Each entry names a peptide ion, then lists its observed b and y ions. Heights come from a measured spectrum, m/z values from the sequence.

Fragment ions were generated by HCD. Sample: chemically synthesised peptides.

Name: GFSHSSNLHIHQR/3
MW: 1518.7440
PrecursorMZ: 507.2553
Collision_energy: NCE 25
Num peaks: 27
175.119 101 y1
205.097 203 b2
220.622 43 y3^2+
277.164 101 y4^2+
292.129 87 b3
303.178 101 y2
345.693 217 y5^2+
402.235 72 y6^2+
429.188 72 b4
440.236 536 y3
459.257 29 y7^2+
484.223 492 b9^2+
502.773 188 y8^2+
516.220 72 b5
540.765 174 b10^2+
546.289 985 y9^2+
553.320 579 y4
609.294 58 b11^2+
614.818 637 y10^2+
658.334 999 y11^2+
673.323 58 b12^2+
690.379 145 y5
717.295 116 b7
830.379 275 b8
967.438 58 b9
1004.538 43 y8
1091.570 43 y9

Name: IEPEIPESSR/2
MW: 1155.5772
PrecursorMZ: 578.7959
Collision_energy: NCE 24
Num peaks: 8
243.134 120 b2
340.187 60 b3
457.733 999 y8^2+
575.278 170 y5
582.313 20 b5
688.362 40 y6
817.405 10 y7
914.458 210 y8

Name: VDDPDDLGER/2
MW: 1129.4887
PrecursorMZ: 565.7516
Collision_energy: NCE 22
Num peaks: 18
175.119 30 y1
215.103 470 b2
304.162 20 y2
330.130 609 b3
361.183 140 y3
401.190 380 y7^2+
427.182 20 b4
458.704 689 y8^2+
474.267 90 y4
516.217 40 y9^2+
542.209 20 b5
589.294 80 y5
657.236 30 b6
704.321 120 y6
770.320 60 b7
801.374 999 y7
916.401 729 y8
1031.428 380 y9

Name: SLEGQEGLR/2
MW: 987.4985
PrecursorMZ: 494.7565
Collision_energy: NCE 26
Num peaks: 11
175.119 60 y1
201.123 450 b2
288.203 30 y2
330.166 80 b3
345.224 190 y3
394.698 50 y7^2+
451.241 50 y8^2+
474.267 150 y4
602.326 70 y5
659.347 639 y6
788.390 999 y7